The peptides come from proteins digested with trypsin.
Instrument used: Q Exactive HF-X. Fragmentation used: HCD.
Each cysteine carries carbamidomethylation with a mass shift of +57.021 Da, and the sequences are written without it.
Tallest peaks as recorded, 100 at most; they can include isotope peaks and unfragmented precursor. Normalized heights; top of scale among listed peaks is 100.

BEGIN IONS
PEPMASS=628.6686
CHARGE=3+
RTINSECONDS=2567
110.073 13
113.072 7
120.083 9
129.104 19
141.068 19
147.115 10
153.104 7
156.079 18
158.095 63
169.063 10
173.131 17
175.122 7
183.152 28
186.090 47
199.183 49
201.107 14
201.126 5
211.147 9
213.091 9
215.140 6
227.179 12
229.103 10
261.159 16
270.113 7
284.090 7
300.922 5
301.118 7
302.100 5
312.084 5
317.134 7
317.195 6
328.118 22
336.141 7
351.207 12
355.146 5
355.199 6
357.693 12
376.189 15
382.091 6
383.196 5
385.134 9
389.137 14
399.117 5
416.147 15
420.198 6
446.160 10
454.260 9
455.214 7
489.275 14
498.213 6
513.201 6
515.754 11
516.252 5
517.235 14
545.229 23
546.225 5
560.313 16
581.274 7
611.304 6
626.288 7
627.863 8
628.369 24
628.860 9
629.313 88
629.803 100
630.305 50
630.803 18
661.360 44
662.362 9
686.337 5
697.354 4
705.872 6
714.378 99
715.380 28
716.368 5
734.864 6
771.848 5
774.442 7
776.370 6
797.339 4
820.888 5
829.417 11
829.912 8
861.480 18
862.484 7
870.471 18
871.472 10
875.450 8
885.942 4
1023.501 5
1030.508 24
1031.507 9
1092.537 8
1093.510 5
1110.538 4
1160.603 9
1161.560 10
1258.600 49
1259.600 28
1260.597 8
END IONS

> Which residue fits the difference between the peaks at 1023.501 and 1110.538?
The difference is 87.037, which corresponds to serine (S), residue mass 87.032.

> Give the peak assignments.
110.073 -> immonium H, 129.104 -> y1-H2O, 147.115 -> y1, 199.183 -> a2, 227.179 -> b2, 261.159 -> y3, 376.189 -> y4, 385.134 -> int. SCH, 489.275 -> y5, 560.313 -> y6, 611.304 -> b5, 661.360 -> y7, 662.362 -> y7 isotope, 697.354 -> y15-NH3^2, 705.872 -> y15^2, 774.442 -> y8, 820.888 -> y17-NH3^2, 829.417 -> y17^2, 829.912 -> y17^2 isotope, 861.480 -> y9, 862.484 -> y9 isotope, 885.942 -> y18^2, 1023.501 -> b10, 1092.537 -> b11-H2O, 1093.510 -> b11-NH3, 1110.538 -> b11, 1160.603 -> y13

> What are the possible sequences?
LISCHLGNGASITAIDGGK
Confidence: almost certain
Likely also present: NADDPIPMCGVPYHAAR (3+), giving 175.122 -> y1, 186.090 -> b2, 301.118 -> b3, 317.195 -> y3, 416.147 -> b4, 454.260 -> y4, 513.201 -> b5, 626.288 -> b6, 714.378 -> y6, 870.471 -> y8, 1258.600 -> y11